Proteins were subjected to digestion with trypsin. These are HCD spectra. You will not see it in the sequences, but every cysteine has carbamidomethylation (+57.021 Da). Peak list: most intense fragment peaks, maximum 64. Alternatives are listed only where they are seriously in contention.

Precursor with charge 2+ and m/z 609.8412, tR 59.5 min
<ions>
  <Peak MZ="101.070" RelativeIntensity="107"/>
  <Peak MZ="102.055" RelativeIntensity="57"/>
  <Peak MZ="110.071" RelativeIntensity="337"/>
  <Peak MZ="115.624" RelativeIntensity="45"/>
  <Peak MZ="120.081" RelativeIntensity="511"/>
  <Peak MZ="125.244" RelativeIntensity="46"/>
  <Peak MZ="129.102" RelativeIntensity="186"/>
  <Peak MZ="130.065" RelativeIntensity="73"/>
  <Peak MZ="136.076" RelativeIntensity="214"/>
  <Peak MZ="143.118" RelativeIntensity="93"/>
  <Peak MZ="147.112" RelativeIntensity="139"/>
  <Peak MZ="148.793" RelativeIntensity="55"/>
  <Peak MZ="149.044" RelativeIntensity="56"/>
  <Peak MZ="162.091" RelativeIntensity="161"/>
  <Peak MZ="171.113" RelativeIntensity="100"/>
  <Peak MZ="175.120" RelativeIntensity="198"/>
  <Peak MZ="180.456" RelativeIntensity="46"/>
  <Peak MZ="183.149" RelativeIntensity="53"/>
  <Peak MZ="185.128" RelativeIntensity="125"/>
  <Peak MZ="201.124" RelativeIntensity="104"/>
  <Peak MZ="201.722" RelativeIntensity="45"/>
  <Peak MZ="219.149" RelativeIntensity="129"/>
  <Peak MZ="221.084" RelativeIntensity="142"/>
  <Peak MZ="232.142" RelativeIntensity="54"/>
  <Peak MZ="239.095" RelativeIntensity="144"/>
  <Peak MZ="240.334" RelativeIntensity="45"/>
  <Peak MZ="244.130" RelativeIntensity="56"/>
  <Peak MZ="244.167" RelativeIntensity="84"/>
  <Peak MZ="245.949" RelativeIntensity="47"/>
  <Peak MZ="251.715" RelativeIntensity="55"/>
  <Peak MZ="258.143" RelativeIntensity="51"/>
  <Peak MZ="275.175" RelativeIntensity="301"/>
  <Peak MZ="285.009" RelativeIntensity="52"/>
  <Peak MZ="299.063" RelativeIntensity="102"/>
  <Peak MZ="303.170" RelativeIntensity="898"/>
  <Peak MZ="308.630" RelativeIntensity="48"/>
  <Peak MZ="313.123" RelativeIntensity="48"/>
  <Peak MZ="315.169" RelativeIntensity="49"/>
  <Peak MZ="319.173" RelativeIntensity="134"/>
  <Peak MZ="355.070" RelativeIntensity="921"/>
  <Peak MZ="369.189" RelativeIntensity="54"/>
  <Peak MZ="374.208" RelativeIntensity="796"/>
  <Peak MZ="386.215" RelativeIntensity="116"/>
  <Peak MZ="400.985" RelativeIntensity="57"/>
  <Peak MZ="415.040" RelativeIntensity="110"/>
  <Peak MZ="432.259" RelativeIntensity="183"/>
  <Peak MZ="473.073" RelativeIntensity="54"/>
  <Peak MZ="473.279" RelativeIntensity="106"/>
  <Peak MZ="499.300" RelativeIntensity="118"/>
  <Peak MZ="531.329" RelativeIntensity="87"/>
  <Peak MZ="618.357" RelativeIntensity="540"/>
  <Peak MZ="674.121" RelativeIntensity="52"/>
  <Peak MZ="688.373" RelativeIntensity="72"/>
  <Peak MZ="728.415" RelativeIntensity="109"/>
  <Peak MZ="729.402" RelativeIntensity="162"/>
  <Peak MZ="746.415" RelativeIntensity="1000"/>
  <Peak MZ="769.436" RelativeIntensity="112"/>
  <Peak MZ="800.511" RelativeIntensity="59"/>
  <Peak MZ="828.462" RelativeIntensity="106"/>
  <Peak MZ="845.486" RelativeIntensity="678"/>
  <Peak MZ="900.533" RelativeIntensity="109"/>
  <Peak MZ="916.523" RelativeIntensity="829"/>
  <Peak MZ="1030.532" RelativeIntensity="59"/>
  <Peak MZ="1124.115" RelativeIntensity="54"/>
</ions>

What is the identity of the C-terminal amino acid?
The residue is arginine (R).

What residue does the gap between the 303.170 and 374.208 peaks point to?
The residue matching the gap of 71.038 is alanine (A), residue mass 71.037.

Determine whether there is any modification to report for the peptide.
Yes, record acetylation on the N-terminus.

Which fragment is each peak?
175.120 y1 +R, 232.142 y2 +G, 319.173 y3 +S, 432.259 y4 +I, 531.329 y5 +V, 618.357 y6 +S, 746.415 y7 +Q, 845.486 y8 +V, 916.523 y9 +A, 303.170 b2 +(+42.01)-FL, 374.208 b3 +A, 473.279 b4 +V, 688.373 b6 +QS, 900.533 b8 +VI, 728.415 y7-18, 729.402 y7-17, 828.462 y8-17, 769.436 b7-18, 162.091 a1, 275.175 a2, 143.118 int AV-28, 171.113 int AV, 185.128 int LA, 201.124 int IS, 315.169 int VQS, 101.070 immonium Q, 120.081 immonium F

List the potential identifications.
(+42.01)-FLAVQSVISGR [90%]

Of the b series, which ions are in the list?
b2, b3, b4, b6 and b8.

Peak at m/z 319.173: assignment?
At m/z 319.173 the ion is y3, which denotes the last 3 residues (SGR), charge 1+.

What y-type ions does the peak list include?
y1, y2, y3, y4, y5, y6, y7, y8 and y9.

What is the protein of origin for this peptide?
Thyroglobulin (TG, P01266), residues 284 to 294.